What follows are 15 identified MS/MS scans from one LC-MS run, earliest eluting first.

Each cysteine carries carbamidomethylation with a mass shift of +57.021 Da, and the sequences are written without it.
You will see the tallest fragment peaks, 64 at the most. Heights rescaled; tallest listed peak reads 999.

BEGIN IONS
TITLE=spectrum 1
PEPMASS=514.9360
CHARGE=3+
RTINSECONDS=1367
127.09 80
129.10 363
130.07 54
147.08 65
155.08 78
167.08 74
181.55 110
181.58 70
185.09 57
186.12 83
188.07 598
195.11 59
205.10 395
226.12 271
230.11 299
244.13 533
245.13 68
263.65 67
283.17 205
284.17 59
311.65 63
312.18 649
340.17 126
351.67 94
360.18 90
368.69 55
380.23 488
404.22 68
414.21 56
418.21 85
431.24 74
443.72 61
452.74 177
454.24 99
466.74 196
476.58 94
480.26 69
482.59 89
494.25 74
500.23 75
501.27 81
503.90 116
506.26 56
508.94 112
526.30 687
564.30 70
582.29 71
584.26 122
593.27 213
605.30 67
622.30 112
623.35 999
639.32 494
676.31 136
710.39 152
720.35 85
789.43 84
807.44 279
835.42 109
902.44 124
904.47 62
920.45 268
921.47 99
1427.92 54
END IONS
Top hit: GGNKPQGPPSPPGKPQ
Reliability: very strong
Mods: none; Explained intensity: 62%; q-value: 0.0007
Matched peaks: 623.35 is y6, 526.30 is y5, 312.18 is y6²⁺, 244.13 is y2, 639.32 is b7, 380.23 is internal PPGK, 807.44 is y8, 226.12 is y2-H2O, 920.45 is b10, 283.17 is internal PGK, 452.74 is y9²⁺, 710.39 is y7, 340.17 is b4-NH3, 902.44 is b10-H2O, 622.30 is b7-NH3, 508.94 is p-H2O³⁺, 454.24 is b5, 360.18 is b8-NH3²⁺, 789.43 is y8-H2O, 186.12 is internal GK, 127.09 is internal GP-CO, 155.08 is internal GP, 167.08 is internal PS-H2O, 582.29 is b6, 564.30 is b6-H2O, 404.22 is y8²⁺, 263.65 is y5²⁺, 147.08 is y1, 311.65 is b7-NH3²⁺, 904.47 is y9, 185.09 is internal PS, 368.69 is b8²⁺

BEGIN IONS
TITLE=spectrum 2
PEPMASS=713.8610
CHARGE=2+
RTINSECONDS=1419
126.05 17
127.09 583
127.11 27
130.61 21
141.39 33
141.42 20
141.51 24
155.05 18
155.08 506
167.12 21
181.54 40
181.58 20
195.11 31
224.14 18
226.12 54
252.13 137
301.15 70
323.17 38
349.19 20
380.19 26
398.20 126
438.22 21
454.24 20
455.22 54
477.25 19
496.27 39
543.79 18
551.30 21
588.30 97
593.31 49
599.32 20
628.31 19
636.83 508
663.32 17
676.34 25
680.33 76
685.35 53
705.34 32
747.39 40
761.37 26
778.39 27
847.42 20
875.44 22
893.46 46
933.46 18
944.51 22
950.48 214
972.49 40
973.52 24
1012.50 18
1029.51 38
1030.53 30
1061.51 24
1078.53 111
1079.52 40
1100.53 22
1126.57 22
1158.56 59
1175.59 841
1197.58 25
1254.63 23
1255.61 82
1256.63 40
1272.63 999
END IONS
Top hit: GPPPQGGRPQGPPQG
Reliability: very strong
Mods: none; Explained intensity: 89%; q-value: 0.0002
Matched peaks: 1272.63 is y13, 1175.59 is y12, 127.09 is a2, 636.83 is y13²⁺, 155.08 is b2, 950.48 is y10, 252.13 is b3, 398.20 is y4, 1078.53 is y11, 588.30 is y12²⁺, 1255.61 is y13-NH3, 680.33 is y7, 301.15 is y3, 1158.56 is y12-NH3, 226.12 is internal PQ, 455.22 is y5, 685.35 is y14²⁺, 593.31 is internal PPQGGR, 893.46 is y9, 972.49 is b10, 747.39 is b8, 496.27 is internal PQGGR, 323.17 is internal PPQ, 1029.51 is b11, 705.34 is p-NH3²⁺, 195.11 is internal PP, 380.19 is y4-H2O, 676.34 is b14²⁺, 1061.51 is y11-NH3, 944.51 is a10, 1126.57 is b12, 167.12 is internal PP-CO, 349.19 is b4, 628.31 is y13-NH3²⁺, 477.25 is b5, 1012.50 is b11-NH3, 224.14 is a3, 933.46 is y10-NH3, 663.32 is y7-NH3

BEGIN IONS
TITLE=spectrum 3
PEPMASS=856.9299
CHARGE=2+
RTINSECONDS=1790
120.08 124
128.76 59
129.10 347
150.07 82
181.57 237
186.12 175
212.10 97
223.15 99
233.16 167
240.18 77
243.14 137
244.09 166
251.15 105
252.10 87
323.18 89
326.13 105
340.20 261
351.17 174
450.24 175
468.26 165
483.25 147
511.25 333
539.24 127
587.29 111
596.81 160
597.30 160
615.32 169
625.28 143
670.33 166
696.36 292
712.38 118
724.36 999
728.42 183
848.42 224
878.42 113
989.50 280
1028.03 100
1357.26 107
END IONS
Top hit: GKGMHGGVPGGKQFIEN
Reliability: strong
Mods: none; Explained intensity: 58%; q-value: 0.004
Matched peaks: 724.36 is b8, 511.25 is b5, 696.36 is a8, 989.50 is y9, 340.20 is internal PGGK, 848.42 is p-NH3²⁺, 186.12 is b2, 351.17 is internal HGGV, 670.33 is y13²⁺, 244.09 is y2-H2O, 483.25 is a5, 625.28 is b7, 243.14 is b3, 120.08 is immonium F, 878.42 is b10, 587.29 is b13-H2O²⁺, 326.13 is internal GMH

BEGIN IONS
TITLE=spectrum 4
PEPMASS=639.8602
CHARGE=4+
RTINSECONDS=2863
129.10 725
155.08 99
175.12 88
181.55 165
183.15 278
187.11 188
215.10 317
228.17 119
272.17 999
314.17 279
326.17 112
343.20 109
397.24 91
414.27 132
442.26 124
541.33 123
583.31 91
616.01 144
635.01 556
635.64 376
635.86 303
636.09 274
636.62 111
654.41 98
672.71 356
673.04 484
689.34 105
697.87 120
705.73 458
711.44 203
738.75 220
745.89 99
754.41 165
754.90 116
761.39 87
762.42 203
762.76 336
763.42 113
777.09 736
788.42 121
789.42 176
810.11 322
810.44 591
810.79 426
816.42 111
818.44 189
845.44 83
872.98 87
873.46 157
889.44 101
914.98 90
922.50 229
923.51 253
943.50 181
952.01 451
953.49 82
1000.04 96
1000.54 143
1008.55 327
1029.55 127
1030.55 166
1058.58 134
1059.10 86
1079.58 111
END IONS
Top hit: KVDVVLGPIQLQTPPRREEEPR
Reliability: very strong
Mods: none; Explained intensity: 67%; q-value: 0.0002
Matched peaks: 272.17 is y2, 777.09 is y20³⁺, 810.44 is y21³⁺ 13C, 635.01 is y16³⁺, 673.04 is y17³⁺ 13C, 705.73 is y18³⁺, 952.01 is y16²⁺, 672.71 is y17³⁺, 762.76 is b20³⁺ 13C, 1008.55 is y17²⁺, 810.11 is y21³⁺, 215.10 is internal VD, 314.17 is internal VDV, 923.51 is y15²⁺, 738.75 is y19³⁺, 762.42 is b20³⁺, 711.44 is b7, 818.44 is y13²⁺, 187.11 is internal VD-CO, 943.50 is y16-NH3²⁺, 754.41 is y12²⁺, 616.01 is y15³⁺, 1000.54 is y17-NH3²⁺ 13C, 414.27 is a4, 442.26 is b4, 541.33 is b5, 697.87 is y11²⁺, 228.17 is b2, 326.17 is b3-NH3, 343.20 is b3, 689.34 is y11-NH3²⁺, 745.89 is y12-NH3²⁺, 654.41 is b6, 1000.04 is y17-NH3²⁺, 583.31 is y9²⁺, 914.98 is y15-NH3²⁺, 175.12 is y1, 953.49 is y7-H2O

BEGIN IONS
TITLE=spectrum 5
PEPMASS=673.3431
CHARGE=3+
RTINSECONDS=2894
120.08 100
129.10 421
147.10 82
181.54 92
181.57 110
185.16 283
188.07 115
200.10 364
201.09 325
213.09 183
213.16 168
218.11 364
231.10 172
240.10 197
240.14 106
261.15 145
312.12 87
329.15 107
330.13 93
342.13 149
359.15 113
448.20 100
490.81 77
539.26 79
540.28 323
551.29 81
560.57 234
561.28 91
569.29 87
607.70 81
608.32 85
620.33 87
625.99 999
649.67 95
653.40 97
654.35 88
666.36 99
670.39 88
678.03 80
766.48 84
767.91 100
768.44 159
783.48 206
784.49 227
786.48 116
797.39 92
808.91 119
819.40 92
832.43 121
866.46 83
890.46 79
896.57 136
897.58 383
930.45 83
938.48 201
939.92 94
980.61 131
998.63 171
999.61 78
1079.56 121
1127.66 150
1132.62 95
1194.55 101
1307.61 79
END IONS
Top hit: AAPDEKVLDSGFREIENK
Reliability: strong
Mods: none; Explained intensity: 25%; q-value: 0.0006
Matched peaks: 625.99 is y16³⁺, 129.10 is y1-H2O, 540.28 is y9²⁺, 938.48 is y16²⁺, 261.15 is y2, 1079.56 is y9, 832.43 is y14²⁺, 120.08 is immonium F, 767.91 is y13²⁺

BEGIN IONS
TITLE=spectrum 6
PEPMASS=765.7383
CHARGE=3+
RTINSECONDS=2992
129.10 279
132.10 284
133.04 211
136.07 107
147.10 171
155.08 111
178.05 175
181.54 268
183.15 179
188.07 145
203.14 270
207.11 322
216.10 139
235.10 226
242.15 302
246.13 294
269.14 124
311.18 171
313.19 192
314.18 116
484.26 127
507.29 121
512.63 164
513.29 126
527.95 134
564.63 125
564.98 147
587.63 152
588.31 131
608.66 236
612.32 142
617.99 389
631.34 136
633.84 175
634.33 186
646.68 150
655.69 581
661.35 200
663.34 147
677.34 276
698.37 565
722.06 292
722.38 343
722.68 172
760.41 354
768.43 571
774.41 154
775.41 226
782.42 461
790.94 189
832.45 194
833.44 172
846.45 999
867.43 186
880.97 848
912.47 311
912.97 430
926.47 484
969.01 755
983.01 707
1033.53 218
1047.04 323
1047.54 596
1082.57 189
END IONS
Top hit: RGPPVSCIKRDSPIQCIQAI
Reliability: strong
Mods: only the fixed ones; Explained intensity: 30%; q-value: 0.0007
Matched peaks: 846.45 is b15²⁺, 983.01 is b17²⁺, 1047.54 is b18²⁺ 13C, 926.47 is b16²⁺, 782.42 is b14²⁺, 1047.04 is b18²⁺, 132.10 is y1, 677.34 is b12²⁺, 203.14 is y2, 133.04 is immonium C(cam), 313.19 is y3-H2O, 1082.57 is b19²⁺, 633.84 is b11²⁺, 311.18 is b3

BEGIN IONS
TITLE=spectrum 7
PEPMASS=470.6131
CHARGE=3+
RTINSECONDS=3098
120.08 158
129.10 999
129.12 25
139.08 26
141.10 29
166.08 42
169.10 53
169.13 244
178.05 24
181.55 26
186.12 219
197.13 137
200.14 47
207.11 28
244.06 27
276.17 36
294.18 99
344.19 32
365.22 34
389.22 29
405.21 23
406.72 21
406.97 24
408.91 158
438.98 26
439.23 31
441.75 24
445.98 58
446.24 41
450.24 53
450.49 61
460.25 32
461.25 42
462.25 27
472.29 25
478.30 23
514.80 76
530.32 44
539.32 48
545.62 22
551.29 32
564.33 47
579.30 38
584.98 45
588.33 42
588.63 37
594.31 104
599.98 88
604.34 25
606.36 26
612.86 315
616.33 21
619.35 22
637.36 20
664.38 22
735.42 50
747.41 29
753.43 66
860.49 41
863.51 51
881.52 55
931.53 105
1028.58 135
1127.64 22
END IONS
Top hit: GKPVFKFQLAKF
Reliability: very strong
Mods: none; Explained intensity: 38%; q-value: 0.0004
Matched peaks: 612.86 is y10²⁺, 186.12 is b2, 408.91 is y10³⁺, 120.08 is immonium F, 1028.58 is y8, 294.18 is y2, 514.80 is y8²⁺, 753.43 is y6, 881.52 is y7, 169.10 is b2-NH3, 564.33 is y9²⁺, 166.08 is y1, 276.17 is y2-H2O, 365.22 is y3, 460.25 is internal FQLA, 344.19 is internal PVF, 551.29 is internal FKFQ, 747.41 is internal PVFKFQ, 389.22 is internal FQL, 606.36 is y5, 604.34 is y10-NH3²⁺, 472.29 is internal KPVF, 478.30 is y4, 1127.64 is y9

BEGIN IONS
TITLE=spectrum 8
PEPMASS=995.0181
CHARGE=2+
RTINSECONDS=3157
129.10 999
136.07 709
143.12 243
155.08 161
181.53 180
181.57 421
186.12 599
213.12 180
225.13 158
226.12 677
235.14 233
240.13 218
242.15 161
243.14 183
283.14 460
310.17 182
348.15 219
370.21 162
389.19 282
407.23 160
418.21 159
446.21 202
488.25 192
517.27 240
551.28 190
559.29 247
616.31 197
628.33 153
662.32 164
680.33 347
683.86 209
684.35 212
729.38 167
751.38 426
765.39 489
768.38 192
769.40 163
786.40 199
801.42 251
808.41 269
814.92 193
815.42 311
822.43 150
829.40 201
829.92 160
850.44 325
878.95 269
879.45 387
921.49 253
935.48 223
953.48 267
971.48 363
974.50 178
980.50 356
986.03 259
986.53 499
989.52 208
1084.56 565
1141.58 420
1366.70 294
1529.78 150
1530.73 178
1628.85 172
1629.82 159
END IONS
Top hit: GKTTYEKYLGPQYVAGIT
Reliability: very strong
Mods: none; Explained intensity: 52%; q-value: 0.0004
Matched peaks: 136.07 is immonium Y, 186.12 is b2, 1084.56 is b9, 986.53 is p-H2O²⁺ 13C, 765.39 is b13²⁺, 283.14 is internal GPQ, 1141.58 is b10, 879.45 is b16²⁺ 13C, 971.48 is b8, 680.33 is b6, 850.44 is b15²⁺, 815.42 is b14²⁺ 13C, 1366.70 is b12, 389.19 is internal PQY, 808.41 is b7, 878.95 is b16²⁺, 953.48 is b8-H2O, 986.03 is p-H2O²⁺, 801.42 is y14²⁺, 935.48 is b17²⁺, 683.86 is b12²⁺, 616.31 is internal PQYVAG, 814.92 is b14²⁺, 488.25 is internal PQYV, 551.28 is b5, 1628.85 is b14, 662.32 is b6-H2O, 370.21 is b4-H2O, 1529.78 is b13

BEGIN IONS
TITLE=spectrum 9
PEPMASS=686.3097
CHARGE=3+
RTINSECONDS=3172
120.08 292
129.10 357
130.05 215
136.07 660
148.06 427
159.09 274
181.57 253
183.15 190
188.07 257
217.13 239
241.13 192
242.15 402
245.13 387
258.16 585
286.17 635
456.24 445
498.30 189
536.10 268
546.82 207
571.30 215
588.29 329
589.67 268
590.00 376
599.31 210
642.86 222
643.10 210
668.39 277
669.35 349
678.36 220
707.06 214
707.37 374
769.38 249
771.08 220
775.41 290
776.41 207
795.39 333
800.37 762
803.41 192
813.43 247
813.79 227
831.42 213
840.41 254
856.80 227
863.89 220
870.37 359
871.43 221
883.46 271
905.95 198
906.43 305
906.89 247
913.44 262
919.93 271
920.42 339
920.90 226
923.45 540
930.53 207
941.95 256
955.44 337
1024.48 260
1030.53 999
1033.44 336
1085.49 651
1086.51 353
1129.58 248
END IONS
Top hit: SNERYYGYTGAFRCLAE
Reliability: strong
Mods: only the fixed ones; Explained intensity: 24%; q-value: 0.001
Matched peaks: 136.07 is immonium Y, 923.45 is y8, 148.06 is y1, 870.37 is b7, 920.42 is b15²⁺ 13C, 955.44 is b16²⁺, 1033.44 is b8, 795.39 is y6, 906.43 is y8-NH3, 120.08 is immonium F, 919.93 is b15²⁺, 1024.48 is y9, 863.89 is y14²⁺, 130.05 is y1-H2O

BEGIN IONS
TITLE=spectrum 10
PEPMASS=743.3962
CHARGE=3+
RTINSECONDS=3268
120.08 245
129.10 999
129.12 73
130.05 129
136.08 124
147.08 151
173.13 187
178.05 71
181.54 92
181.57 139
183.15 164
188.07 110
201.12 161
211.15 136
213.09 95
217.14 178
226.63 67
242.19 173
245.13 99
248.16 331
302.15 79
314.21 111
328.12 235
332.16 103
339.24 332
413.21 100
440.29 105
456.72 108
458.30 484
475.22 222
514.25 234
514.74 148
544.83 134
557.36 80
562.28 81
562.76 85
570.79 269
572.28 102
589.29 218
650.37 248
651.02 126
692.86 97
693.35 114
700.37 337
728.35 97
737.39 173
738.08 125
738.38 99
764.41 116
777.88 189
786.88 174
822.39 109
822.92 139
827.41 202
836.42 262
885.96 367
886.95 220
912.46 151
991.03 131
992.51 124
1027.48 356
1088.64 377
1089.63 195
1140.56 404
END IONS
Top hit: GRTCPKPDDLPFSTVVPLKT
Reliability: strong
Mods: only the fixed ones; Explained intensity: 62%; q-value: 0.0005
Matched peaks: 458.30 is y4, 1140.56 is b10, 1088.64 is y10, 885.96 is b16²⁺, 1027.48 is b9, 700.37 is b6, 339.24 is internal PLK, 248.16 is y2, 570.79 is b10²⁺, 836.42 is b15²⁺, 650.37 is y12-NH3²⁺, 120.08 is immonium F, 328.12 is internal PDD, 514.25 is b9²⁺, 475.22 is b4, 827.41 is b15-H2O²⁺, 777.88 is b14-H2O²⁺, 173.13 is internal TV-CO, 217.14 is internal PF-CO, 786.88 is b14²⁺, 242.19 is internal LK, 737.39 is p-H2O³⁺, 183.15 is internal LP-CO, 201.12 is internal TV, 211.15 is internal LP, 544.83 is y10²⁺, 991.03 is b18²⁺, 456.72 is b8²⁺, 440.29 is y4-H2O, 332.16 is internal PFS, 245.13 is internal PF, 213.09 is internal PD, 562.28 is b10-NH3²⁺, 557.36 is y5

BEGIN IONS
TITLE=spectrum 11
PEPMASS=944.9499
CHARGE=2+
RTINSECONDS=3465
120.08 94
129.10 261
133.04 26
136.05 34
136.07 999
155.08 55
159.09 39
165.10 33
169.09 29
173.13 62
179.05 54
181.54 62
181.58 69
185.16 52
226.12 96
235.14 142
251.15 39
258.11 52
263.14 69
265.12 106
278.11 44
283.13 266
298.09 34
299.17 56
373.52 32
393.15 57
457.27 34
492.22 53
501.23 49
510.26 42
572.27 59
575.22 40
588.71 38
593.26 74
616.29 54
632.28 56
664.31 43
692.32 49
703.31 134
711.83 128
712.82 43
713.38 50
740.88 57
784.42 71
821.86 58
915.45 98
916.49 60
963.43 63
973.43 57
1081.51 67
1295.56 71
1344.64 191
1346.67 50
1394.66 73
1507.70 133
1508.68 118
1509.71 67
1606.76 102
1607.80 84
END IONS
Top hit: VLKGEADAMSLDGGYVYT
Reliability: strong
Mods: none; Explained intensity: 46%; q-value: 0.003
Matched peaks: 136.07 is immonium Y, 283.13 is y2, 1344.64 is b14, 235.14 is internal YV-CO, 1507.70 is b15, 265.12 is y2-H2O, 1606.76 is b16, 915.45 is b9, 784.42 is b8, 263.14 is internal YV, 185.16 is a2, 258.11 is internal GEA, 713.38 is b7, 278.11 is internal GGY, 664.31 is b14-NH3²⁺

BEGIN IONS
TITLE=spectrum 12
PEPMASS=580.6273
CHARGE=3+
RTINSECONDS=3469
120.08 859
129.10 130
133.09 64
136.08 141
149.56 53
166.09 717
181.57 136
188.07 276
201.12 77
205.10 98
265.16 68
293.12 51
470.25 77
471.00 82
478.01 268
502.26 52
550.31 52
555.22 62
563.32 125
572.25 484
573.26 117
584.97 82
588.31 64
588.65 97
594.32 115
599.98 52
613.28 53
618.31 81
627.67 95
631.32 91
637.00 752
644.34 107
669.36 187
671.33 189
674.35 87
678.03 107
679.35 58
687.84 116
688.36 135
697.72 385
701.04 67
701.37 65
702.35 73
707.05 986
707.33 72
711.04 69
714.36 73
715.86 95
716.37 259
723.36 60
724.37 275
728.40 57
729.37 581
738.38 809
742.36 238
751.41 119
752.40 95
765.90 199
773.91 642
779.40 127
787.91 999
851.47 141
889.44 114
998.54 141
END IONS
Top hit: RDGAGDVAFIRESTVF
Reliability: very strong
Mods: none; Explained intensity: 44%; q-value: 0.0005
Matched peaks: 787.91 is b15²⁺, 120.08 is immonium F, 738.38 is y6, 166.09 is y1, 729.37 is b14-H2O²⁺, 572.25 is b6, 742.36 is b8, 671.33 is b7, 998.54 is y8, 851.47 is y7, 779.40 is b15-NH3²⁺, 687.84 is b13²⁺, 889.44 is b9, 644.34 is b12²⁺, 714.36 is a8, 265.16 is y2, 555.22 is b6-NH3

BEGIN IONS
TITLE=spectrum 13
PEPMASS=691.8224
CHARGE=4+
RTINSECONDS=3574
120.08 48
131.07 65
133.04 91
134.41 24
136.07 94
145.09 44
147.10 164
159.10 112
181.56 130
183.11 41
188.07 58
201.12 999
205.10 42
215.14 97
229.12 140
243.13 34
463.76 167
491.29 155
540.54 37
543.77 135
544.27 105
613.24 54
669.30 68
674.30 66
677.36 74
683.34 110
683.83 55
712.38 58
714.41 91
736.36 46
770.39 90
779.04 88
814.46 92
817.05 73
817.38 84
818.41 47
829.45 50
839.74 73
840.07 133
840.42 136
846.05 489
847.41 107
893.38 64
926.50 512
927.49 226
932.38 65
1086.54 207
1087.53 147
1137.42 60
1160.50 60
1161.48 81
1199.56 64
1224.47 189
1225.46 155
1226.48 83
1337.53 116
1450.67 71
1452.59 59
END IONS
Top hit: DLSDEAERDEYELLCPDNTRKPV
Reliability: strong
Mods: only the fixed ones; Explained intensity: 45%; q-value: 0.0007
Matched peaks: 201.12 is a2, 926.50 is y8, 846.05 is y21³⁺, 1086.54 is y9, 463.76 is y8²⁺, 229.12 is b2, 543.77 is y9²⁺, 215.14 is y2, 136.07 is immonium Y, 817.05 is y20³⁺, 1452.59 is b12, 712.38 is y12-H2O²⁺, 613.24 is b6-H2O, 829.45 is y7

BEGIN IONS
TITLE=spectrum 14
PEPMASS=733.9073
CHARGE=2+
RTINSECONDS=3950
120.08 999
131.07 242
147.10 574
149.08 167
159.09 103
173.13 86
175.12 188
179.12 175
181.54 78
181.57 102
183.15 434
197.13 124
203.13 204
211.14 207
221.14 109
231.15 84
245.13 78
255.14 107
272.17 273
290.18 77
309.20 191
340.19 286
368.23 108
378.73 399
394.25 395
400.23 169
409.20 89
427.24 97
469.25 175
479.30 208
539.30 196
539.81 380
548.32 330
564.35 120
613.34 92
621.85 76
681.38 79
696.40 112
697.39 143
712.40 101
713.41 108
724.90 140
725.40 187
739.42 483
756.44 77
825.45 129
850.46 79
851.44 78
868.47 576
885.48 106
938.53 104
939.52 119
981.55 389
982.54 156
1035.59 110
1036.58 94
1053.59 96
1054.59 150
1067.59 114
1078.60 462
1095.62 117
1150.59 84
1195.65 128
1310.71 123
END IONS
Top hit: [Gln->pyro-Glu]-QLFPLESIRQPR
Reliability: very strong
Mods: cyclisation to pyroglutamate on the N-terminus; Explained intensity: 60%; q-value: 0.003
Matched peaks: 120.08 is immonium F, 868.47 is y7-NH3, 739.42 is y6-NH3, 1078.60 is y9-NH3, 183.15 is internal PL-CO, 378.73 is y6²⁺, 981.55 is y8-NH3, 539.81 is y9-NH3²⁺, 548.32 is y9²⁺, 340.19 is internal PLE, 272.17 is y2, 211.14 is internal PL, 539.30 is y4-NH3, 175.12 is y1, 725.40 is p-NH3²⁺, 469.25 is b4, 400.23 is y3, 724.90 is p-H2O²⁺, 1195.65 is b10, 197.13 is a2, 1095.62 is y9, 1067.59 is b9, 696.40 is internal PLESIR, 255.14 is y2-NH3, 885.48 is y7, 613.34 is y10-NH3²⁺, 245.13 is internal FP, 756.44 is y6, 621.85 is y10²⁺

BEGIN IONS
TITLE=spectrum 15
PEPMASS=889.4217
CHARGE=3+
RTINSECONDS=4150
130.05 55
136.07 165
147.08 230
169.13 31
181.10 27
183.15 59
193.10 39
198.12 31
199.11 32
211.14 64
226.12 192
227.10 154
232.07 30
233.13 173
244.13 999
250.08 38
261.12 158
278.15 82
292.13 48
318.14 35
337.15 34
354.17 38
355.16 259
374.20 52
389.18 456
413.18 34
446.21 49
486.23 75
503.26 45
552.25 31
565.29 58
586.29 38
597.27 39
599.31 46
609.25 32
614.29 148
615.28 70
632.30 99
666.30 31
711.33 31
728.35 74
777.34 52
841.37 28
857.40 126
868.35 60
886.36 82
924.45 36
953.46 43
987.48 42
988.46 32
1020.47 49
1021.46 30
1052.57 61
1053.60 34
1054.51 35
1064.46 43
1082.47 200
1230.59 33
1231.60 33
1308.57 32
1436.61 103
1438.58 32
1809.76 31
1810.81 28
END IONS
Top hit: GYGYGPYQPVPEQPLYPQPYQPQ
Reliability: strong
Mods: none; Explained intensity: 67%; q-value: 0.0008
Matched peaks: 244.13 is y2, 355.16 is y3-NH3, 147.08 is y1, 1082.47 is b10, 226.12 is y2-H2O, 233.13 is internal PY-CO, 136.07 is immonium Y, 261.12 is internal PY, 227.10 is y2-NH3, 614.29 is internal PQPYQ, 857.40 is y7, 632.30 is y5, 886.36 is b8, 486.23 is internal PYQP, 728.35 is internal PEQPLY, 211.14 is internal PL, 868.35 is b8-H2O, 183.15 is internal PL-CO, 565.29 is internal PEQPL, 130.05 is y1-NH3, 374.20 is internal PLY, 1020.47 is y8, 599.31 is internal PLYPQ, 1064.46 is b10-H2O, 193.10 is a2, 354.17 is y3-H2O, 1308.57 is b12, 711.33 is internal PQPYQP

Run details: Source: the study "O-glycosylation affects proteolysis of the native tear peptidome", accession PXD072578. The sample analysed here came from Homo sapiens. Endogenous (native) tear fluid peptides were profiled to characterise circulating O-glycopeptides and how O-glycan proximity affects proteolytic cleavage. Tear fluid from two individual donors and one pooled sample was analysed label-free without enzymatic digestion. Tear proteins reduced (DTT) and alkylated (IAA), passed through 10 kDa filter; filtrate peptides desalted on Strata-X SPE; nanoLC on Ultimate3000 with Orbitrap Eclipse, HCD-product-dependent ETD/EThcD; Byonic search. The sample: material: tear fluid; extract: endogenous peptides (10 kDa filtrate). Undigested sample; no protease applied. The measurements used Orbitrap Eclipse as the mass spectrometer and HCD for fragmentation.